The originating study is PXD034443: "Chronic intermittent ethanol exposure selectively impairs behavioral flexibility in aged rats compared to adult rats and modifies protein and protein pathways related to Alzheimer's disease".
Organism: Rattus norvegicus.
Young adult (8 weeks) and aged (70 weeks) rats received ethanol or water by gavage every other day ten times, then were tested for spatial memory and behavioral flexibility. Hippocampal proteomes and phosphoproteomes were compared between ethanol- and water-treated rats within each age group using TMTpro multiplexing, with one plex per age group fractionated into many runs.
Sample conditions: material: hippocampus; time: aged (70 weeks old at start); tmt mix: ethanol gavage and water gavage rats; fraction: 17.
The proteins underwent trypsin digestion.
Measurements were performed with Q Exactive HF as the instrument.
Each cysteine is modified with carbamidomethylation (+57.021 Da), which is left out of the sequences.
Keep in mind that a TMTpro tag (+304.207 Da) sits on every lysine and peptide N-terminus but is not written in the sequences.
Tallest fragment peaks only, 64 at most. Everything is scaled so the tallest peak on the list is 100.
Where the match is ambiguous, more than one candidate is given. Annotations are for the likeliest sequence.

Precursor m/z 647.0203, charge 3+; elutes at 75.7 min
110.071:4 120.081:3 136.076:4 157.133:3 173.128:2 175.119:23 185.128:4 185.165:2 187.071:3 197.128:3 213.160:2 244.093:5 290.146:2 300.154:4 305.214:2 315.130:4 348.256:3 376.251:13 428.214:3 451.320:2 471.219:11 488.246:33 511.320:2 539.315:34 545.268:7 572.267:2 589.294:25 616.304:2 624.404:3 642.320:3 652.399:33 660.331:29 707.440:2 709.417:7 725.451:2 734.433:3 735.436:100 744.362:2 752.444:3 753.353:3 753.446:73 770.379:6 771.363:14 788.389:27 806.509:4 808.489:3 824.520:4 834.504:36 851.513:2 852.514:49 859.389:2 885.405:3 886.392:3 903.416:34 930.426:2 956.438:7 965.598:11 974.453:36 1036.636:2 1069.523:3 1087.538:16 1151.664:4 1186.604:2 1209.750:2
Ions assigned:
imm(Y)	136.076
int(LA-CO)	157.133
y1	175.119
int(LA)	185.128
int(VL-CO)	185.165
int(AD)	187.071
int(VL)	213.160
int(DQ)	244.093
y2	290.146
int(LAD)	300.154
cleaved tag	305.214
int(ADQ)	315.130
a1	348.256
b1	376.251
int(LADQ)	428.214
y4-NH3	471.219
y4	488.246
a2	511.320
b2	539.315
y5-NH3	572.267
y5	589.294
a3	624.404
y6-H2O	642.320
b3	652.399
y6	660.331
a4	725.451
b4-H2O	735.436
b4	753.446
y7-H2O	770.379
y7-NH3	771.363
y7	788.389
a5	824.520
b5-H2O	834.504
b5	852.514
y8-H2O	885.405
y8-NH3	886.392
y8	903.416
y9-H2O	956.438
b6	965.598
y9	974.453
b7	1036.636
y10-H2O	1069.523
y10	1087.538
b8	1151.664
y11	1186.604
ID: AYLTVLADQATPTN(+0.98)R, probability 0.99
Bond coverage: 13 of 14
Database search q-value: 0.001
Protein match: Neurofascin (Nfasc, P97685)
Position in protein: 605-619
Observed mass: 1938.039 Da